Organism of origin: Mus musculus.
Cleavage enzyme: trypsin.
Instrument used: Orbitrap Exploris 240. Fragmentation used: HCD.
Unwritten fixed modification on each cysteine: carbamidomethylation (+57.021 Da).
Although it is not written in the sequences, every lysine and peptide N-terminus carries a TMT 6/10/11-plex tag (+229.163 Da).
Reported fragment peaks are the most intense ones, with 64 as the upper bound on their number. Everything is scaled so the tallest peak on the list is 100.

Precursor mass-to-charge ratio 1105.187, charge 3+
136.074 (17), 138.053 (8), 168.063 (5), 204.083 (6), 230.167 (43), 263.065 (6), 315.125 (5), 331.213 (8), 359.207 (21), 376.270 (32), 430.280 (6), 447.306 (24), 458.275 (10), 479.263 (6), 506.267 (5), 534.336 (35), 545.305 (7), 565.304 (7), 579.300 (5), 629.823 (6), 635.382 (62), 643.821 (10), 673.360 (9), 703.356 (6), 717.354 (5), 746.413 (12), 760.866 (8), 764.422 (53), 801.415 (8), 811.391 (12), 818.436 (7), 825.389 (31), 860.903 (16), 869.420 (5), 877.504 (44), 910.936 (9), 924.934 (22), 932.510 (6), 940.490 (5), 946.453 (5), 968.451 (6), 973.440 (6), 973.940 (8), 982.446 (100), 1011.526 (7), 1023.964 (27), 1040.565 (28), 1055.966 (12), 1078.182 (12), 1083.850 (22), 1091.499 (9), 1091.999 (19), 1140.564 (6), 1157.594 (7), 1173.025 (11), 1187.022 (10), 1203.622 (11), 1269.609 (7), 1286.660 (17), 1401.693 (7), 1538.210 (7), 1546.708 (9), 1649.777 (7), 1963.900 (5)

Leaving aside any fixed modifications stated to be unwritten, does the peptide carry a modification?
Yes, report oxidation on M16.

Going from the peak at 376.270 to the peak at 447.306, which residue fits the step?
They sit 71.036 apart, and that matches alanine (A) (residue mass 71.037).

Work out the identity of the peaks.
376.270 [y1 +K] | 447.306 [y2 +A] | 534.336 [y3 +S] | 635.382 [y4 +T] | 764.422 [y5 +E] | 877.504 [y6 +L] | 1040.565 [y7 +Y] | 1203.622 [y8 +Y] | 359.207 [b1 +E] | 458.275 [b2 +V] | 545.305 [b3 +S] | 673.360 [b4 +Q] | 801.415 [b5 +Q] | 479.263 [b6++ +R] | 1157.594 [b8 +AE] | 579.300 [b8++] | 643.821 [b9++ +E] | 717.354 [b10++ +F] | 760.866 [b11++ +S] | 1649.777 [b12 +E] | 825.389 [b12++] | 860.903 [b13++ +A] | 924.934 [b14++ +Q] | 1963.900 [b15 +D] | 982.446 [b15++] | 1055.966 [b16++ +M[Oxidation]] | 746.413 [y5-H2O] | 1286.660 [y9-CH4SO] | 1401.693 [y10-CH4SO] | 940.490 [b6-NH3] | 1011.526 [b7-NH3] | 506.267 [b7-NH3++] | 1140.564 [b8-NH3] | 1269.609 [b9-NH3] | 973.440 [b15-H2O++] | 973.940 [b15-NH3++] | 331.213 [a1] | 430.280 [a2] | 1083.850 [precursor-CH4SO+++] | 263.065 [int DM[Oxidation]] | 315.125 [int AQD] | 136.074 [immonium Y] | 230.167 [intact tag]

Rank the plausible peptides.
EVSQQRAEEFSEAQDM[Oxidation]YYLETSAK
Posterior probability: 99%